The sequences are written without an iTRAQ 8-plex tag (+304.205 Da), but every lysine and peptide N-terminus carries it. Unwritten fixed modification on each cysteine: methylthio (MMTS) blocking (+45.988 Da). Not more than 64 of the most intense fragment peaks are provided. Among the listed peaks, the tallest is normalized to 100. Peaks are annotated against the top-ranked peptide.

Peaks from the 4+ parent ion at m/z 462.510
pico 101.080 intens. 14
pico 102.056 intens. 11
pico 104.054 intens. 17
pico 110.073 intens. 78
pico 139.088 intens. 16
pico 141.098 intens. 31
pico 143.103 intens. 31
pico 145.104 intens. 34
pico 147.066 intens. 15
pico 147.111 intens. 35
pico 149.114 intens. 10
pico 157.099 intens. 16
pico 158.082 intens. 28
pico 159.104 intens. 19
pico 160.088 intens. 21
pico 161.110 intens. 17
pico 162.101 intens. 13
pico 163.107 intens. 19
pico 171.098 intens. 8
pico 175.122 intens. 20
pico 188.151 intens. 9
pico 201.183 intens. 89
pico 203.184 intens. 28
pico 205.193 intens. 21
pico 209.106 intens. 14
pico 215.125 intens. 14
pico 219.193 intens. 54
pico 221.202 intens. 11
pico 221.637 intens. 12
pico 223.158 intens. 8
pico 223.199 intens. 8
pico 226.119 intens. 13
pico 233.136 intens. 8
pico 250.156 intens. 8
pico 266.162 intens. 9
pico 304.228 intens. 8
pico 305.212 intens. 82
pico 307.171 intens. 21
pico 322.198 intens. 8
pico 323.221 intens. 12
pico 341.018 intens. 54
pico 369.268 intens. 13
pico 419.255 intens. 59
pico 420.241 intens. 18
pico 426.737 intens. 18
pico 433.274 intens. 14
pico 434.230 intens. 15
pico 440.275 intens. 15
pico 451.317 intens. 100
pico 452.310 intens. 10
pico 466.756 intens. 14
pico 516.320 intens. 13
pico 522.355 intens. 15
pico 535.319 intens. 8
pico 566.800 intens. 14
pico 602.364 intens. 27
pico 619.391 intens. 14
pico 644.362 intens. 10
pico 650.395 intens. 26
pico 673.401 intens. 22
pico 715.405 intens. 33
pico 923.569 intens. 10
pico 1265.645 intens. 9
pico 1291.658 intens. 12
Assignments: 102.06 is Imm-E; 104.05 is Imm-M; 110.07 is Imm-H; 305.21 is whole tag; 419.26 is b1; 426.74 is b5²⁺; 451.32 is y1; 566.80 is y7²⁺; 644.36 is b3; 715.41 is b4; 1265.65 is b9
Best candidate: NPQAHIEGNMK
Est. probability: 90%
Mods: only the fixed ones
Chemical formula: C65[13C]14H131N23[15N]2O23S
Intensity explained: 30%
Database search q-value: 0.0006
Protein match: GDP-mannose 4,6 dehydratase (GMDS, O60547)
Location: 71-81
Taxon: Homo sapiens
Neutral mass: 1846.011 Da

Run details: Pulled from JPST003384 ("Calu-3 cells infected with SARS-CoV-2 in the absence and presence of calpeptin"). Sample origin: Homo sapiens. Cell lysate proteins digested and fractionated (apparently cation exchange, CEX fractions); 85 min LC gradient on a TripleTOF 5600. Recorded for this sample: strain: Calu-3; material: cells. The proteins were cleaved with trypsin. Acquired on TripleTOF 5600.